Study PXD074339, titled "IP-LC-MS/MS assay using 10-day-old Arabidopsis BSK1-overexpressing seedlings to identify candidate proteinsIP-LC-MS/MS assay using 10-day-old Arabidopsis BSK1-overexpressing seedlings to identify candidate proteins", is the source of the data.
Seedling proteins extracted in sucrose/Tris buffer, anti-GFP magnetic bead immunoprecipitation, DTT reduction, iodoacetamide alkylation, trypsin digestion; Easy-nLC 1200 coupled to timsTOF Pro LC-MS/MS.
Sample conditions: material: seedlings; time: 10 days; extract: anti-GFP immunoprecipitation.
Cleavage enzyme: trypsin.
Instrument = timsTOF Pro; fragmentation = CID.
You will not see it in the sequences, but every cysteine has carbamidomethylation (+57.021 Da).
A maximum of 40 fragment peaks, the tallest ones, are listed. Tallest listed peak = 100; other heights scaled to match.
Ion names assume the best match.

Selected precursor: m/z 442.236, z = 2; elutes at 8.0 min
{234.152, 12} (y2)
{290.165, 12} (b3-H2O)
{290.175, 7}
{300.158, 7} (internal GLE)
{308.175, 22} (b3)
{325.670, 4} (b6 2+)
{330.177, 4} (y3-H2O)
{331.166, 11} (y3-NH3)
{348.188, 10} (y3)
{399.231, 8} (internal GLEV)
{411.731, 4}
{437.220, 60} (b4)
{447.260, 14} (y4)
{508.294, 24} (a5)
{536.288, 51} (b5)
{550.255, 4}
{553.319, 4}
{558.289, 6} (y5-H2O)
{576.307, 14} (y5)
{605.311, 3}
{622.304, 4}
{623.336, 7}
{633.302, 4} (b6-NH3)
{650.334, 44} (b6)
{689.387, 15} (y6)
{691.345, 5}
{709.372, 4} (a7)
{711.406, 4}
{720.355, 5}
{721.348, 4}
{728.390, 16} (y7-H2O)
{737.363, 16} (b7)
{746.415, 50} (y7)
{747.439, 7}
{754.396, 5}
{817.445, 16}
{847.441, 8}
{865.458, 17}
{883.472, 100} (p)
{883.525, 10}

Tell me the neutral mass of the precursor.
882.457 Da, calculated as (m/z − 1.00728) × 2.

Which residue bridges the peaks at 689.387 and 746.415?
The gap comes to 57.028. The residue that fits is glycine (G), residue mass 57.021.

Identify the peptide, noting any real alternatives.
HGLEVNSK
Confidence: very strong
Other candidates: nothing close

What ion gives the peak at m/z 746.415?
m/z: 746.415 | Ion: y7 | Description: the last 7 residues (GLEVNSK), charge 1+

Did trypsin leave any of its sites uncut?
None were missed.